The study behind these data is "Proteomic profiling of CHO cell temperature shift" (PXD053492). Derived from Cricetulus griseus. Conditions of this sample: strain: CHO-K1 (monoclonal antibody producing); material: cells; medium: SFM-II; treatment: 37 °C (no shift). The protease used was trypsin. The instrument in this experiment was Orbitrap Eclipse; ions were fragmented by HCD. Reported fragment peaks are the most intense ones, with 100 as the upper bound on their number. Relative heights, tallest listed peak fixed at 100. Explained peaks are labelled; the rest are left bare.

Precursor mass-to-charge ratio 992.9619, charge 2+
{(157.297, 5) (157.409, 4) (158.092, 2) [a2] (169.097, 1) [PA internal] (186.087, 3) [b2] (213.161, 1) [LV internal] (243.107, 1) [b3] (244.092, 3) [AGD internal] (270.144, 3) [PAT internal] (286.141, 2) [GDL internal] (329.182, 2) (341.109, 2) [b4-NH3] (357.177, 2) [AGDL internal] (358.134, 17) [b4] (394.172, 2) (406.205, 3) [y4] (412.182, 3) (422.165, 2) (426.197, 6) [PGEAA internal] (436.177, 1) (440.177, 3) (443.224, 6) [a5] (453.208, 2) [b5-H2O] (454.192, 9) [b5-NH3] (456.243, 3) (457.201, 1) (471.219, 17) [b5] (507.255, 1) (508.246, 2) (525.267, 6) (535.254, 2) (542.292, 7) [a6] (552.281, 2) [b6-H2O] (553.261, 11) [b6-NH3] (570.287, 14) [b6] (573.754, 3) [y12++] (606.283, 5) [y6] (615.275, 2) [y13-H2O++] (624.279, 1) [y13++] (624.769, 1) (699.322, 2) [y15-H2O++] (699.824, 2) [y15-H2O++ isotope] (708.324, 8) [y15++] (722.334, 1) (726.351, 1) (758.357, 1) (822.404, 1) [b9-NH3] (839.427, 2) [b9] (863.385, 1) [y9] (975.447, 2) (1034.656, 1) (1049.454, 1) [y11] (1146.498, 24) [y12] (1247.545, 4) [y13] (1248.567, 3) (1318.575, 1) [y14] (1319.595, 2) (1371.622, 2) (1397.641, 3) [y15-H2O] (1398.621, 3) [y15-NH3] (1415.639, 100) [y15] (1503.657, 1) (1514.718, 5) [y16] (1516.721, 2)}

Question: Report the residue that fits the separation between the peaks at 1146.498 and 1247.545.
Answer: The spacing of 101.047 matches threonine (T), whose residue mass is 101.048.

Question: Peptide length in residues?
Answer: It contains 21 residues.

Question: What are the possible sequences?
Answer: NAGDLVPATPGEAADAESGSR
Match probability: 99%